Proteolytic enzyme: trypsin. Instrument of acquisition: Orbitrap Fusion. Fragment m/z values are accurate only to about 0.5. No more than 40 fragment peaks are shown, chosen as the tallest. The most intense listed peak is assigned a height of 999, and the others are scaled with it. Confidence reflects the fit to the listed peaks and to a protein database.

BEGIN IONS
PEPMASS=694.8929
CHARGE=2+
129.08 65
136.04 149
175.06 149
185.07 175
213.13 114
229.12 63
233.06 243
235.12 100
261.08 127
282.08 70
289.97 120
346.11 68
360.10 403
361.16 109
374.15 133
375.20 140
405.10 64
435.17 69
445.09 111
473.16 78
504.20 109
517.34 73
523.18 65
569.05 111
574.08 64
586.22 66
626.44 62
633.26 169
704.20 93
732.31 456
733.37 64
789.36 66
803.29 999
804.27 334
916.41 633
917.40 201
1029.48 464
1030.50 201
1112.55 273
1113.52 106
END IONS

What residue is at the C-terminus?
Arginine, symbol R.

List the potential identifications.
LVM[Oxidation]LLAVEESIR
Confidence in the match: 99%

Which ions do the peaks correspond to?
y1 at 175.06; a2 at 185.07; b2 at 213.13; b3 at 360.10; b3 13C at 361.16; y3 at 375.20; b4 at 473.16; y4 at 504.20; b5 at 586.22; y5 at 633.26; y6 at 732.31; y6 13C at 733.37; y7 at 803.29; y7 13C at 804.27; y8 at 916.41; y8 13C at 917.40; y9 at 1029.48; y9 13C at 1030.50

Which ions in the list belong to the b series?
b2, b3, b4 and b5.

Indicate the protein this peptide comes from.
Aspartate--tRNA(Asp/Asn) ligase (aspS, Q112K0), residues 544 to 555.